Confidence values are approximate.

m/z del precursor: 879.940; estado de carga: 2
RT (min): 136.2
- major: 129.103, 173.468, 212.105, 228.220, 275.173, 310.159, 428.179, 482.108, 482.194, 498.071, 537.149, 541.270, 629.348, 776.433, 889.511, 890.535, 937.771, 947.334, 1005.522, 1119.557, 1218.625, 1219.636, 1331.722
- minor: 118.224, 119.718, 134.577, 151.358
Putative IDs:
1) SPNELVDDLFK(+226.08)GAK	0.40
2) something else	0.60
Neutral mass: 1757.865 Da
Marked peaks: y_8 = 1119.557 | b_4 = 428.179 | y_9 isotope = 1219.636 | y_9 = 1218.625 | y_6 = 889.511 | y_3 = 275.173 | y_10 = 1331.722 | b_5 = 541.270 | y_4 = 629.348 | y_1-18 = 129.103

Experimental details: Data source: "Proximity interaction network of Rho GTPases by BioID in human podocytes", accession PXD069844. The biological source of the sample is Homo sapiens. The sample: material: immortalized podocytes, streptavidin pulldown; treatment: BioID bait Rac1; genotype: wild type. The peptides result from digestion with trypsin. Spectra were acquired on Orbitrap Fusion.